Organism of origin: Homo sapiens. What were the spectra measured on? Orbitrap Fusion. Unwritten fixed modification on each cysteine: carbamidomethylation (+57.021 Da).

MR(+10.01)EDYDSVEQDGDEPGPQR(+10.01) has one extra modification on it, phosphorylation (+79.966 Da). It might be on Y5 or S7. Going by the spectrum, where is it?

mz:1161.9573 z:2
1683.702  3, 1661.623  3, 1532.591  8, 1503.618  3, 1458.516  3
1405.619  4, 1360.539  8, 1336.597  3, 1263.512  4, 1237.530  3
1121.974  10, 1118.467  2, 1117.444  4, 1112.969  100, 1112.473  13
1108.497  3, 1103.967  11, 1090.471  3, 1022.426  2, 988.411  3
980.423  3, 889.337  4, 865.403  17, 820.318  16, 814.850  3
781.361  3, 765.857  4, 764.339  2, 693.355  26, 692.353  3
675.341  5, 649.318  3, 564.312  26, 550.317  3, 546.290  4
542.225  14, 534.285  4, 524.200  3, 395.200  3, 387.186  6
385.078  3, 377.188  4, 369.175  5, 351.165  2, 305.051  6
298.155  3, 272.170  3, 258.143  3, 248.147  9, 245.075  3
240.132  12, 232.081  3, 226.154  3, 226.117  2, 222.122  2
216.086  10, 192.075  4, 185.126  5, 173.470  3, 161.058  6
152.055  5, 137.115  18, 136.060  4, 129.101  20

S7 accounts for b6+ at 820.318 and y13+ at 1503.618, which Y5 cannot do. So it is S7: MR(+10.01)EDYDS(+79.97)VEQDGDEPGPQR(+10.01).

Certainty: very strong
Assigned peaks: y1+ at 185.13; int(PQ) at 226.12; int(ED) at 245.08; b2+ at 298.16; b4+ at 542.23; y5+ at 564.31; y6-H2O+ at 675.34; y6+ at 693.36; b6+ at 820.32; y8+ at 865.40; b7-H3PO4+ at 889.34; y9+ at 980.42; b8-H3PO4+ at 988.41; y10-H2O+ at 1090.47; y10+ at 1108.50; precursor-H3PO4++ at 1112.97; b9-H3PO4+ at 1117.44; y11+ at 1237.53; y12+ at 1336.60; b11-H3PO4+ at 1360.54; y13-H3PO4+ at 1405.62; b11+ at 1458.52; y13+ at 1503.62; b13-H3PO4+ at 1532.59; b14-H3PO4+ at 1661.62; y15-H3PO4+ at 1683.70